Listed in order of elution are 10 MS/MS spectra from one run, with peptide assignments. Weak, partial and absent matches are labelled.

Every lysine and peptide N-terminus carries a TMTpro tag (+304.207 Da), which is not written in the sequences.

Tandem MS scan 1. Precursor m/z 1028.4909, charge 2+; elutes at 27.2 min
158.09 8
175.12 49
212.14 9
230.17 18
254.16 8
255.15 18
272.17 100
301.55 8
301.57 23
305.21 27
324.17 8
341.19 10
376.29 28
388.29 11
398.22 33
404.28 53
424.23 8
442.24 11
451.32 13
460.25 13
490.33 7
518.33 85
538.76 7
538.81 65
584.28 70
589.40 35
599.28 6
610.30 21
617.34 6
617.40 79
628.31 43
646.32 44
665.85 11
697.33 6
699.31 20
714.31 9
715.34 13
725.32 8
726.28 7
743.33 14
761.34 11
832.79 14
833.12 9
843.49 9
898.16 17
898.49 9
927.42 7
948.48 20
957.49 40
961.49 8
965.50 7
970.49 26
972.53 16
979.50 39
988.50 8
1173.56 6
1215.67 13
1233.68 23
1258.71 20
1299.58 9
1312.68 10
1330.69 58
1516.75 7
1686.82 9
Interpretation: VNVPEES(ph)RN(deam)GETSPR
Match probability: 90%
Mods: phosphorylation on S7 and deamidation on N9 | Precursor mass error: +3.8 ppm | Share of listed intensity explained: 52% | Protein's organism: Mus musculus | Order not shown by the fragments: P4-E5, S7-R8, G10-E11, T12-S13
Fragment matches: 158.09 y1-NH3+ | 175.12 y1+ | 254.16 y2-H2O+ | 255.15 y2-NH3+ | 272.17 y2+ | 305.21 tag ion | 341.19 y3-H2O+ | 376.29 a1+ | 404.28 b1+ | 442.24 y4-H2O+ | 460.25 y4+ | 490.33 a2+ | 518.33 b2+ | 589.40 a3+ | 617.40 b3+ | 628.31 y6-H2O+ | 646.32 y6+ | 697.33 b9-NH3++ | 743.33 y7-H2O+ | 761.34 y7+ | 843.49 b5+ | 972.53 b6+ | 979.50 precursor-H3PO4++ | 1312.68 b9-H3PO4+ | 1686.82 b13-H3PO4+

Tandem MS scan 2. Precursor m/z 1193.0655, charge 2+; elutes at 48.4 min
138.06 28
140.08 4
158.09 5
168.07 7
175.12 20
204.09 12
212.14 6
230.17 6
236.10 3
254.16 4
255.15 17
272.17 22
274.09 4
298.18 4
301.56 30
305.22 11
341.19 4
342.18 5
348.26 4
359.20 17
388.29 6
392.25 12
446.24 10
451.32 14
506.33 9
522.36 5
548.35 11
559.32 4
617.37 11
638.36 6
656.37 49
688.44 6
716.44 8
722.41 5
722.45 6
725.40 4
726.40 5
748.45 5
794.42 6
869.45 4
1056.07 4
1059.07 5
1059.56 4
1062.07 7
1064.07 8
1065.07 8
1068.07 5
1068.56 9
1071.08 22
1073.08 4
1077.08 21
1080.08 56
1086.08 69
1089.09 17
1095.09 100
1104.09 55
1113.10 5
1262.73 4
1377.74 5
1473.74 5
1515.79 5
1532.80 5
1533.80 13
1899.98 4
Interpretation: SRS(ph)VSGASTGLSSS(ph)PLSSPR at M+1
Match probability: 75%
Could also be: SRSVS(ph)GASTGLSSS(ph)PLSSPR at M+1 [5%]; SRSVSGAS(ph)TGLSSS(ph)PLSSPR at M+1 [5%]
Protein's organism: Mus musculus
Fragment matches (top candidate): 158.09 y1-NH3+ | 175.12 y1+ | 254.16 y2-H2O+ | 255.15 y2-NH3+ | 272.17 y2+ | 298.18 internal PLS | 305.22 tag ion | 341.19 y3-H2O+ | 342.18 y3-NH3+ | 359.20 y3+ | 392.25 b1+ | 446.24 y4+ | 548.35 b2+ | 559.32 y5+ | 617.37 b3-H3PO4+ | 638.36 y6-H2O+ | 656.37 y6+ | 716.44 b4-H3PO4+ | 725.40 y7-H3PO4+ | 726.40 y7-H3PO4+ iso1

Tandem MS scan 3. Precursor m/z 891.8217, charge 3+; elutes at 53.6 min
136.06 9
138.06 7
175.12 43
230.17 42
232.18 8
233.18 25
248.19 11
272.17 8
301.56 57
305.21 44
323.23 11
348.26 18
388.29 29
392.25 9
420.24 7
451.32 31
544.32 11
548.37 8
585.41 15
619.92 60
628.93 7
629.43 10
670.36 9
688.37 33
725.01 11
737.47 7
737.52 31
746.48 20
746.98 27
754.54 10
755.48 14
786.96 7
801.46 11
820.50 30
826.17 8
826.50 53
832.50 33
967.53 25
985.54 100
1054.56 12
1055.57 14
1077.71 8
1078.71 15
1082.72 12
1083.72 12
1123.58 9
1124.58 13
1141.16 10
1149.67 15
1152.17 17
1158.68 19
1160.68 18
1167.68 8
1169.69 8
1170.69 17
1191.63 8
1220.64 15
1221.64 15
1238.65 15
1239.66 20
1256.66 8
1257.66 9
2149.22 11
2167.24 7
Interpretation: KKS(ph)PSS(ph)PSLGSLQQR at M+1
Match probability: 75%
Could also be: KKS(ph)PSSPS(ph)LGSLQQR at M+1 [15%]
Protein's organism: Mus musculus
Fragment matches (top candidate): 175.12 y1+ | 305.21 tag ion | 544.32 y4+ | 585.41 b2++ | 619.92 b3-H3PO4++ | 670.36 y6-H2O+ | 688.37 y6+ | 737.52 b1+ | 801.46 y7+ | 967.53 y9-H2O+ | 985.54 y9+ | 1054.56 y10-H3PO4+ | 1055.57 y10-H3PO4+ iso1 | 1238.65 y12-H3PO4+ | 1239.66 y12-H3PO4+ iso1

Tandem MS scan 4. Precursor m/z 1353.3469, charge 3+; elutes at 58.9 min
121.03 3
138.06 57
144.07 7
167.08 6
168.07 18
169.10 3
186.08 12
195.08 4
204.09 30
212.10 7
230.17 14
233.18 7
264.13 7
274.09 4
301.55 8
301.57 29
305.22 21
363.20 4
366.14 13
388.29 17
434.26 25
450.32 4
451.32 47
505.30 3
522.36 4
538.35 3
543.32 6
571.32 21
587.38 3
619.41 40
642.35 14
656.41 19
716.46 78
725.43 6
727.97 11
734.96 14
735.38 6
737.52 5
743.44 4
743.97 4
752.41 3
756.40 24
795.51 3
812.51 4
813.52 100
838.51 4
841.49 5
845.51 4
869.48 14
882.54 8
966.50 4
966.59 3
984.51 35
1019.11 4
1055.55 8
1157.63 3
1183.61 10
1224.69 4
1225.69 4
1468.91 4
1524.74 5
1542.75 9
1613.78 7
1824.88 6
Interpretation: EHANIDAQSGSQAPNPSTTIS(ph)PGKS(ph)PPPAK at M+1
Match probability: 65%
Could also be: EHANIDAQSGSQAPNPS(ph)TTISPGKS(ph)PPPAK at M+1 [15%]; EHANIDAQSGSQAPNPSTT(ph)ISPGKS(ph)PPPAK at M+1 [10%]; EHANIDAQSGSQAPNPST(ph)TISPGKS(ph)PPPAK at M+1 [10%]
Protein's organism: Mus musculus
Fragment matches (top candidate): 169.10 internal AP | 212.10 internal PN | 305.22 tag ion | 363.20 internal PPPA | 434.26 b1+ | 451.32 y1+ | 522.36 y2+ | 543.32 a2+ | 571.32 b2+ | 587.38 internal PGK | 619.41 y3+ | 642.35 b3+ | 716.46 y4+ | 734.96 y9-H3PO4++ | 756.40 b4+ | 813.52 y5+ | 841.49 a5+ | 869.48 b5+ | 882.54 y6-H3PO4+ | 966.50 b6-H2O+ | 984.51 b6+ | 1055.55 b7+ | 1183.61 b8+ | 1468.91 y9-H3PO4+ | 1524.74 b12-H2O+ | 1542.75 b12+ | 1613.78 b13+ | 1824.88 b15+

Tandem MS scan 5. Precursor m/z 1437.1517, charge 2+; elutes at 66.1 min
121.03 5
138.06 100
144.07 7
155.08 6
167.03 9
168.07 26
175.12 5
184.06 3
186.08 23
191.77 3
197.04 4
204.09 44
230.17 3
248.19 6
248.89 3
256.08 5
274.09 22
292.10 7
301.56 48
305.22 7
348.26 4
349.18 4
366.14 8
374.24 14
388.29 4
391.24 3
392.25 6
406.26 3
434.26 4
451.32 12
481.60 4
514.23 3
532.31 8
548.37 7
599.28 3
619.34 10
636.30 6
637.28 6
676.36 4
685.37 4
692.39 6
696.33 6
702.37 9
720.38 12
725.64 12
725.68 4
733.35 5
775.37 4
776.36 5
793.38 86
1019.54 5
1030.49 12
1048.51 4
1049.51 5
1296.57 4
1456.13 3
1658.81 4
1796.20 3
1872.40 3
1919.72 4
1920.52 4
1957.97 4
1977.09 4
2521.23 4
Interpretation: S(ph)GTSTPTTPGSTAIT(ph)PGTPPSYSSR at M+1
Match probability: 25%
Could also be: SGT(ph)STPTTPGSTAIT(ph)PGTPPSYSSR at M+1 [20%]; SGTST(ph)PTTPGSTAIT(ph)PGTPPSYSSR at M+1 [10%]; SGTS(ph)TPTTPGSTAIT(ph)PGTPPSYSSR at M+1 [10%]
Fragment matches (top candidate): 175.12 y1+ | 305.22 tag ion | 349.18 y3+ | 366.14 internal AIT(ph) | 532.31 b3-H3PO4+ | 599.28 y5+ | 619.34 b4-H3PO4+ | 696.33 y6+ | 720.38 b5-H3PO4+ | 775.37 y7-H2O+ | 776.36 y7-NH3+ | 793.38 y7+ | 1019.54 b8-H3PO4+ | 1030.49 y10-H2O+ | 1048.51 y10+ | 1049.51 y10+ iso1

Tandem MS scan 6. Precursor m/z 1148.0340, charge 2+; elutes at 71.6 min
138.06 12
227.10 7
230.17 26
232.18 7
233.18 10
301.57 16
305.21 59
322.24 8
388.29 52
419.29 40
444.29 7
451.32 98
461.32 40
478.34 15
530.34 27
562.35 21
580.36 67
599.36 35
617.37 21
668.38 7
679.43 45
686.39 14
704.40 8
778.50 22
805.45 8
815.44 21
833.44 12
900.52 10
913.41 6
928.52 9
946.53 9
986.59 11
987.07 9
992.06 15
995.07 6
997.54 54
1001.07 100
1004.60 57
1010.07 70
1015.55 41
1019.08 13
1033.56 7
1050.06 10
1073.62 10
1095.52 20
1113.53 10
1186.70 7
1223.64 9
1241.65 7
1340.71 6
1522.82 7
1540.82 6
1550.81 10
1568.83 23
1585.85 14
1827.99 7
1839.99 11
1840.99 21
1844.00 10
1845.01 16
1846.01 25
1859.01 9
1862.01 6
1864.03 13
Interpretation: RSS(ph)S(ph)ELS(ph)PEVVEK
Match probability: 35%
Could also be: RS(ph)SS(ph)ELS(ph)PEVVEK [35%]
Fragment matches (top candidate): 305.21 tag ion | 451.32 y1+ | 461.32 b1+ | 530.34 b2-H2O+ | 562.35 y2-H2O+ | 580.36 y2+ | 617.37 b3-H3PO4+ | 679.43 y3+ | 778.50 y4+ | 913.41 b5-H3PO4+ | 986.59 y6-H2O+ | 1004.60 y6+ | 1073.62 y7-H3PO4+ | 1186.70 y8-H3PO4+

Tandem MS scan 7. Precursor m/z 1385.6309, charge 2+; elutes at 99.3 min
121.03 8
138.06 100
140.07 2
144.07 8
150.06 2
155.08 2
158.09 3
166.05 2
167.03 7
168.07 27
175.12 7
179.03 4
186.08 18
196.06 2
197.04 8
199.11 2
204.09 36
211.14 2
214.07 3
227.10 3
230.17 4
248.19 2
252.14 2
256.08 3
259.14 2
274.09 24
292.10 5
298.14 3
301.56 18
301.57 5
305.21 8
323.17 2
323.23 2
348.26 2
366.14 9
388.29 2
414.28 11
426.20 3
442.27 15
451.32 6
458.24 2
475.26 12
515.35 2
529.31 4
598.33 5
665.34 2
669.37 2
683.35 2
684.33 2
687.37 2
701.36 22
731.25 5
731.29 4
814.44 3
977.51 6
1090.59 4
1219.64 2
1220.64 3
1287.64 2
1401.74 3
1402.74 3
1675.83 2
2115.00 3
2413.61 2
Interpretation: HSSAT(ph)ESADS(ph)IEIYIPEAQTR at M+1
Match probability: 35%
Could also be: HSSATES(ph)ADS(ph)IEIYIPEAQTR at M+1 [35%]; HSSAT(ph)ES(ph)ADSIEIYIPEAQTR at M+1 [10%]; HSS(ph)ATESADS(ph)IEIYIPEAQTR at M+1 [10%]
Protein's organism: Mus musculus
Fragment matches (top candidate): 158.09 y1-NH3+ | 175.12 y1+ | 259.14 y2-NH3+ | 298.14 internal PEA | 305.21 tag ion | 414.28 a1+ | 426.20 internal PEAQ | 442.27 b1+ | 458.24 y4-NH3+ | 475.26 y4+ | 529.31 b2+ | 598.33 b3-H2O+ | 669.37 b4-H2O+ | 683.35 y6-H2O+ | 684.33 y6-NH3+ | 687.37 b4+ | 701.36 y6+ | 814.44 y7+ | 977.51 y8+ | 1090.59 y9+ | 1219.64 y10+ | 1220.64 y10+ iso1 | 1401.74 y12-H3PO4+ | 1402.74 y12-H3PO4+ iso1

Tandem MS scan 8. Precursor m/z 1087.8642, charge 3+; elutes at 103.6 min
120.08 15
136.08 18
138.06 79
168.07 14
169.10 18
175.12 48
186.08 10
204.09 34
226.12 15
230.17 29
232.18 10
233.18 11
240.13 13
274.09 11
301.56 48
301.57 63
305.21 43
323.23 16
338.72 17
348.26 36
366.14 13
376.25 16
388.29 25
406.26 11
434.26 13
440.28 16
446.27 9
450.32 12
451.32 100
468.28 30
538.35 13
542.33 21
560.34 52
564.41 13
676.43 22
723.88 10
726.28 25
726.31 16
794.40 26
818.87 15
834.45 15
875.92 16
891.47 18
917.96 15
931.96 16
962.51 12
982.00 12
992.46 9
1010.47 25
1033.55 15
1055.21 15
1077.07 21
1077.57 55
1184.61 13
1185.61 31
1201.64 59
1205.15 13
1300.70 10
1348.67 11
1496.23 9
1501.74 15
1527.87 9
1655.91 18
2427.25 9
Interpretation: YAAS(ph)DSEPERDELLVPAAAGPYATVQR at M+1
Match probability: 70%
Could also be: YAASDS(ph)EPERDELLVPAAAGPYATVQR at M+1 [20%]
Protein's organism: Mus musculus
Fragment matches (top candidate): 136.08 immonium Y | 175.12 y1+ | 226.12 internal AGP | 240.13 internal PAA | 305.21 tag ion | 440.28 a1+ | 468.28 b1+ | 794.40 b5-H3PO4+ | 818.87 b12-H3PO4++ | 834.45 y7+ | 891.47 y8+ | 931.96 b14-H3PO4++ | 962.51 y9+ | 1010.47 b7-H3PO4+ | 1033.55 y10+ | 1077.07 y20++ | 1077.57 y20++ iso1 | 1184.61 y12-NH3+ | 1185.61 y12-NH3+ iso1 | 1201.64 y12+ | 1300.70 y13+ | 1655.91 y16+

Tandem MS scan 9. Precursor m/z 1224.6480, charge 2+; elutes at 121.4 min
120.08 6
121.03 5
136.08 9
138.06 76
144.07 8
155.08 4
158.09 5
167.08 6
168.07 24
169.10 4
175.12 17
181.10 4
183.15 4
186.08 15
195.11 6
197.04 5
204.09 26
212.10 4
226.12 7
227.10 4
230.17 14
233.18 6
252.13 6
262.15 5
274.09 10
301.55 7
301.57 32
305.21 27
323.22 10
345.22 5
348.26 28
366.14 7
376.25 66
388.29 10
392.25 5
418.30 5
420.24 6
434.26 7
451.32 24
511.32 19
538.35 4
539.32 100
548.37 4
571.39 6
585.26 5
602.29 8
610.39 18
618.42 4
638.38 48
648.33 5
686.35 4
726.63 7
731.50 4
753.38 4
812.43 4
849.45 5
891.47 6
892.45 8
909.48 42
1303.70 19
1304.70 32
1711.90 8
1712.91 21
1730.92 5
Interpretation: AYVPLES(ph)PPTVPPLPNESR at M+1
Match probability: 90%
Mods: phosphorylation on S7 | Share of listed intensity explained: 56% | Protein's organism: Mus musculus | Order not shown by the fragments: P4-S7, P8-V11, P13-L14, P15-E17
Fragment matches: 136.08 immonium Y | 158.09 y1-NH3+ | 175.12 y1+ | 195.11 internal PP | 212.10 internal PN | 262.15 y2+ | 305.21 tag ion | 348.26 a1+ | 376.25 b1+ | 511.32 a2+ | 539.32 b2+ | 585.26 y5-NH3+ | 602.29 y5+ | 610.39 a3+ | 638.38 b3+ | 648.33 internal PPLPNE | 812.43 y7+ | 891.47 y8-H2O+ | 892.45 y8-NH3+ | 909.48 y8+ | 1303.70 y12+ | 1304.70 y12+ iso1 | 1711.90 y16-H3PO4+ | 1712.91 y16-H3PO4+ iso1

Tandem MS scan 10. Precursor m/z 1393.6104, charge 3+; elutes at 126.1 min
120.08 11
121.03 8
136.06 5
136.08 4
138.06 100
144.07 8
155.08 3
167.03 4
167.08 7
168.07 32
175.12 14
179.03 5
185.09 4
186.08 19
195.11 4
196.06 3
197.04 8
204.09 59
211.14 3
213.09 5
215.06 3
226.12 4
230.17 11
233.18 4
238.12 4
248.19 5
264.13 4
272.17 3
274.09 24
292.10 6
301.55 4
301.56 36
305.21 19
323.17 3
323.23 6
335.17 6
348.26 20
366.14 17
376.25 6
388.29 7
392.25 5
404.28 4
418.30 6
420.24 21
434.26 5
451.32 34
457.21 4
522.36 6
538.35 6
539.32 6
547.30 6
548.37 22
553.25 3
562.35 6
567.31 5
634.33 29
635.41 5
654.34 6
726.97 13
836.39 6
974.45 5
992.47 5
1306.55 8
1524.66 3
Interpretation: DFSPGDS(ph)PPGTPPAS(ph)PLSSAWHAFPEEDSDSPQFR at M+2
Match probability: 35%
Could also be: DFSPGDS(ph)PPGT(ph)PPASPLSSAWHAFPEEDSDSPQFR at M+2 [25%]; DFSPGDS(ph)PPGTPPASPLSS(ph)AWHAFPEEDSDSPQFR at M+2 [10%]; DFSPGDS(ph)PPGTPPASPLS(ph)SAWHAFPEEDSDSPQFR at M+2 [10%]
Fragment matches (top candidate): 120.08 immonium F | 175.12 y1+ | 305.21 tag ion | 392.25 a1+ | 420.24 b1+ | 539.32 a2+ | 547.30 y4+ | 567.31 b2+ | 634.33 y5+ | 654.34 b3+ | 836.39 y7+ | 992.47 b7-H3PO4+ | 1306.55 y11+ | 1524.66 y13+

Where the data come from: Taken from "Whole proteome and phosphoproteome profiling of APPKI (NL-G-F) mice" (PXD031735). Sample organism: Mus musculus. The sample: material: brain. Protease: trypsin. Instrument and fragmentation method: Q Exactive HF, HCD.